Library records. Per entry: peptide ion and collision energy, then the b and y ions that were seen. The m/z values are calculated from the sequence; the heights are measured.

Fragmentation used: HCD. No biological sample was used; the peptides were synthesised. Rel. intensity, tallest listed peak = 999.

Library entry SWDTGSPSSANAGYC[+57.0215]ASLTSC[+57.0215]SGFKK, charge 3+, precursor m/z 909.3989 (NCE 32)
147.113	63	y1
274.119	687	b2
275.208	108	y2
389.146	373	b3
479.298	74	y4
490.193	76	b4
547.215	64	b5
566.330	148	y5
634.247	86	b6
673.316	123	y12 2+
726.360	130	y6
783.358	120	y14 2+
813.392	235	y7
818.877	74	y15 2+
875.898	77	y16 2+
914.440	434	y8
954.933	109	y18 2+
998.449	116	y19 2+
1027.524	230	y9
1046.975	999	y20 2+
1090.491	156	y21 2+
1114.556	326	y10
1119.002	234	y22 2+
1169.526	167	y23 2+
1185.593	340	y11
1227.039	203	y24 2+
1345.624	381	y12
1508.687	116	y13
1565.709	362	y14
1636.746	112	y15
1750.789	120	y16

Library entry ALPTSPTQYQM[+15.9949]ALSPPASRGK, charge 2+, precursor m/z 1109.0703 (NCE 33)
447.267	54	y4
615.357	116	y6
712.410	999	y7
799.442	392	y8
874.443	207	y16 2+
912.526	85	y9
917.959	99	y17 2+
983.563	135	y10
1017.010	290	y19 2+
1130.599	86	y11
1258.657	144	y12
1421.721	74	y13
1747.880	99	y16

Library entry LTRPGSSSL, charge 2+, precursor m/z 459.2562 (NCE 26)
132.102	498	y1
215.139	96	b2
219.134	457	y2
306.166	38	y3
306.677	17	b6 2+
350.193	51	b7 2+
371.240	354	b3
393.709	243	b8 2+
402.714	9	y8 2+
468.293	7	b4
525.314	51	b5
547.272	321	y6
612.346	203	b6
699.378	639	b7
703.373	306	y7
786.410	999	b8
804.421	371	y8

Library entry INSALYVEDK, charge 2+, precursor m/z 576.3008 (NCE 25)
147.113	114	y1
228.134	664	b2
262.140	108	y2
315.166	159	b3
383.703	27	y6 2+
386.203	110	b4
391.182	103	y3
490.251	133	y4
499.287	72	b5
653.314	452	y5
766.398	414	y6
837.435	212	y7
924.467	999	y8

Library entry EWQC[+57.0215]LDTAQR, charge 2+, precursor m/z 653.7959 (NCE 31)
175.119	222	y1
303.178	96	y2
316.129	95	b2
374.215	174	y3
444.188	45	b3
475.262	514	y4
590.289	765	y5
703.373	491	y6
863.404	999	y7
991.463	596	y8

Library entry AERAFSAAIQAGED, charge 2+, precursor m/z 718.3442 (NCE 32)
134.045	67	y1
263.087	126	y2
320.109	123	y3
357.188	51	b3
367.185	35	b7 2+
391.146	184	y4
402.704	177	b8 2+
428.225	36	b4
459.246	134	b9 2+
519.205	130	y5
523.275	58	b10 2+
558.793	83	b11 2+
575.294	84	b5
587.304	21	b12 2+
632.289	34	y6
662.326	64	b6
733.363	213	b7
804.400	999	b8
917.484	786	b9
1045.542	600	b10
1116.580	223	b11
1173.601	181	b12

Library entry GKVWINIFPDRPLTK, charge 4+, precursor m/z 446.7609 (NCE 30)
147.113	194	y1
186.124	70	b2
248.160	43	y2
276.164	60	y7 3+
285.192	38	b3
307.703	24	y5 2+
325.187	33	y8 3+
349.703	30	b6 2+
365.216	34	y6 2+
406.245	20	b7 2+
413.743	999	y7 2+
458.297	24	y4
471.271	132	b4
487.277	277	y8 2+
584.355	73	b5
600.840	39	y10 2+
614.398	49	y5
698.398	124	b6
729.425	81	y6
811.482	74	b7
826.478	211	y7
973.547	66	y8

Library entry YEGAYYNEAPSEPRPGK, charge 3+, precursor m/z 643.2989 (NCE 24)
277.674	20	y5 2+
293.113	359	b2
301.187	18	y3
350.135	81	b3
421.172	59	b4
434.238	251	y8 2+
469.756	68	y9 2+
534.278	18	y10 2+
554.341	113	y5
584.235	40	b5
591.299	65	y11 2+
672.831	158	y12 2+
683.383	18	y6
747.298	25	b6
754.362	197	y13 2+
770.416	37	y7
789.881	52	y14 2+
818.392	999	y15 2+
861.341	37	b7
867.468	418	y8
882.913	166	y16 2+
938.505	61	y9
990.384	64	b8
1061.421	30	b9
1067.548	21	y10
1181.591	20	y11

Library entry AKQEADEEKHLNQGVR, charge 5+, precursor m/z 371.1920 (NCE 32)
110.071	999	immonium H
175.119	782	y1
200.139	208	b2
274.187	307	y2
328.198	86	b3
331.209	587	y3
412.230	183	y7 2+
457.241	77	b4
459.267	211	y4
476.278	68	y8 2+
573.310	221	y5
662.834	58	y11 2+
686.394	174	y6
823.453	179	y7

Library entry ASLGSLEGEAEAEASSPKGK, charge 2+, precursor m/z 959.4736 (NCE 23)
204.134	87	y2
416.214	70	b5
429.282	564	y4
516.314	370	y5
529.298	150	b6
603.346	267	y6
658.341	319	b7
674.383	378	y7
695.328	47	y14 2+
715.362	57	b8
751.870	185	y15 2+
795.386	207	y16 2+
803.426	239	y8
823.897	464	y17 2+
844.405	238	b9
874.463	398	y9
880.439	700	y18 2+
886.421	62	b19 2+
915.442	165	b10
923.955	59	y19 2+
1003.505	283	y10
1044.484	264	b11
1074.543	565	y11
1115.521	69	b12
1203.585	60	y12
1244.564	145	b13
1260.607	999	y13
1315.601	51	b14
1389.649	569	y14
1402.633	55	b15
1489.665	83	b16
1502.733	142	y15

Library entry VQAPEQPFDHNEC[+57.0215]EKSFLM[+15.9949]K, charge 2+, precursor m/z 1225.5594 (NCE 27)
228.134	158	b2
294.148	262	y2
299.171	216	b3
407.232	166	y3
554.301	136	y4
641.333	245	y5
653.325	426	b6
769.428	95	y6
899.400	144	y14 2+
963.430	126	y15 2+
1012.473	277	b9
1076.477	999	y17 2+
1078.989	148	b18 2+
1111.996	825	y18 2+
1152.507	334	b19 2+
1301.586	195	y10
1438.645	415	y11
1797.793	264	y14

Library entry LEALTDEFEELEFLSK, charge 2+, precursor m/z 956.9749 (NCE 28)
147.113	97	y1
234.145	216	y2
243.134	677	b2
314.171	999	b3
347.229	99	y3
427.255	117	b4
494.297	243	y4
623.340	128	y5
643.330	68	b6
736.424	163	y6
865.467	114	y7
994.509	197	y8
1141.578	379	y9
1385.647	305	y11
1486.695	510	y12
1599.779	118	y13
1670.816	89	y14

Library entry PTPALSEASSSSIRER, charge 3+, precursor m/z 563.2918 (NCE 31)
175.119	25	y1
199.108	114	b2
367.198	7	b4
417.725	3	y7 2+
461.241	11	y8 2+
496.760	52	y9 2+
561.281	48	y10 2+
604.797	214	y11 2+
661.339	301	y12 2+
696.857	239	y13 2+
745.384	999	y14 2+
747.411	3	y6
795.908	90	y15 2+
921.475	3	y8
992.512	4	y9

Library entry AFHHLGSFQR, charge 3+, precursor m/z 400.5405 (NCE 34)
175.119	999	y1
303.178	176	y2
356.172	152	b3
422.725	198	y7 2+
450.246	156	y3
491.254	155	y8 2+
493.231	53	b4
537.278	145	y4
594.299	581	y5
707.383	455	y6
844.442	194	y7